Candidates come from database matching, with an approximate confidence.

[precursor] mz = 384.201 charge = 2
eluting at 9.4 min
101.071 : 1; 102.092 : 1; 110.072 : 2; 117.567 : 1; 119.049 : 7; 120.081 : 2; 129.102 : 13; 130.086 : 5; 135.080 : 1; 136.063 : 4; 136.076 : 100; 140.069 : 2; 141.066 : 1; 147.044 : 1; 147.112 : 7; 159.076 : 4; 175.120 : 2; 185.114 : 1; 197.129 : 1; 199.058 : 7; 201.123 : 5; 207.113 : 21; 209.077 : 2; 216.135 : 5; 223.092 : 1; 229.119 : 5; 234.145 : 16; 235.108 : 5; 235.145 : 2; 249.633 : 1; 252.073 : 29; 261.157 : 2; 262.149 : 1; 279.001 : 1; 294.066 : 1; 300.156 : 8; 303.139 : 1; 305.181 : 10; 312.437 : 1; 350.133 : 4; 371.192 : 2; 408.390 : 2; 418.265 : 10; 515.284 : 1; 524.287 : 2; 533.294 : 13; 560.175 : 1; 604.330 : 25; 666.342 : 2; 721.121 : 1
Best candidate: YADLASK - 99%
Mods: none
Share of listed intensity explained: 76%
Protein match: Phage-related cell wall hydrolase (CD630_21870, Q185X5)
Taxon: Clostridioides difficile
Residues whose order the peaks leave open: none
What each peak is: 136.076: immonium Y; 604.330: y6; 207.113: a2; 234.145: y2; 533.294: y5; 129.102: y1-H2O; 305.181: y3; 418.265: y4; 300.156: int. ADL; 147.112: y1; 201.123: y4-NH3²⁺; 216.135: y2-H2O; 130.086: y1-NH3; 235.108: b2; 229.119: int. DL; 350.133: b3; 159.076: int. AS; 371.192: int. ADLA; 141.066: int. AS-H2O; 515.284: y5-H2O

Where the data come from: The biological material was derived from Clostridioides difficile 630. For digestion, trypsin was used. The experiment used HCD for fragmentation.